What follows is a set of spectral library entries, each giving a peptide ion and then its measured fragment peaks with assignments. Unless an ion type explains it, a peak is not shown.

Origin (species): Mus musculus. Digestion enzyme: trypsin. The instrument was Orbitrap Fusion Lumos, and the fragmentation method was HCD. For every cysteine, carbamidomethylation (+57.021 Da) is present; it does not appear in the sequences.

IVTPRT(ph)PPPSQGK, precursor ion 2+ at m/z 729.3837
[129.103, 37] y1-H2O
[130.087, 6] y1-NH3
[147.113, 13] y1
[185.166, 14] a2
[204.135, 15] y2
[213.161, 14] b2
[475.266, 15] y9-H3PO4²⁺
[516.281, 8] y5
[523.793, 9] y10-H3PO4²⁺
[572.783, 19] y10²⁺
[574.319, 12] y11-H3PO4²⁺
[613.334, 10] y6
[623.307, 15] y11²⁺
[650.403, 62] b6-H3PO4
[680.389, 100] prec-H3PO4²⁺
[710.388, 76] y7
[748.381, 21] b6
[1046.578, 10] y10-H3PO4
[1144.554, 6] y10
ID confidence: 0.99